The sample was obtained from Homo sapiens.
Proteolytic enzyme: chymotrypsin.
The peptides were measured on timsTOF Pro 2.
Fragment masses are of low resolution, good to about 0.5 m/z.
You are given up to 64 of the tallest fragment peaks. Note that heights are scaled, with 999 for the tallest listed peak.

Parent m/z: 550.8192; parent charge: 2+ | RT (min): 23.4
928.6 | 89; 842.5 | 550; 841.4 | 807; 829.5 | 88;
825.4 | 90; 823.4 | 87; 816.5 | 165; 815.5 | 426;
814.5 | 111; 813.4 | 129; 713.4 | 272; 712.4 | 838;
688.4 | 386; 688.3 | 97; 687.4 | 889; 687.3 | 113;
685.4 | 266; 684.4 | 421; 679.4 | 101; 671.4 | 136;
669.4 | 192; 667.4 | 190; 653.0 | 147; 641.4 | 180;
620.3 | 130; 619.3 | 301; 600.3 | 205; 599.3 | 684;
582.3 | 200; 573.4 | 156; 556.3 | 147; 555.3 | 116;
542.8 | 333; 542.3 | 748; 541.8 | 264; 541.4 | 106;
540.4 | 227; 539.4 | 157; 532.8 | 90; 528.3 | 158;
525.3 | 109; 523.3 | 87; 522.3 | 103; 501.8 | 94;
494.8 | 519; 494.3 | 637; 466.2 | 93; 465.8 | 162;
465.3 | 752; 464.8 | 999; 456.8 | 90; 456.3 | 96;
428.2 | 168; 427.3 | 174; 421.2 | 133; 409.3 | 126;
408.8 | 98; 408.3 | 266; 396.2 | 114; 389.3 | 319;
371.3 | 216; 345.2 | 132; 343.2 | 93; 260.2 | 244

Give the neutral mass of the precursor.
(m/z − 1.00728) × 2 = 1099.624 Da.

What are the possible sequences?
GDLKNAIEKL, 99%

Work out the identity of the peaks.
m/z 260.2: y2
m/z 389.3: y3
m/z 573.4: y5
m/z 687.4: y6
m/z 815.5: y7
m/z 408.3: y7^2+
m/z 928.6: y8
m/z 464.8: y8^2+
m/z 522.3: y9^2+
m/z 528.3: b5
m/z 599.3: b6
m/z 712.4: b7
m/z 841.4: b8
m/z 371.3: y3-H2O
m/z 555.3: y5-H2O
m/z 556.3: y5-NH3
m/z 669.4: y6-H2O
m/z 396.2: b4-H2O
m/z 582.3: b6-NH3
m/z 823.4: b8-H2O
m/z 541.8: prec-H2O^2+
m/z 600.3: b6 13C
m/z 688.3: y6 13C
m/z 713.4: b7 13C
m/z 816.5: y7 13C
m/z 842.5: b8 13C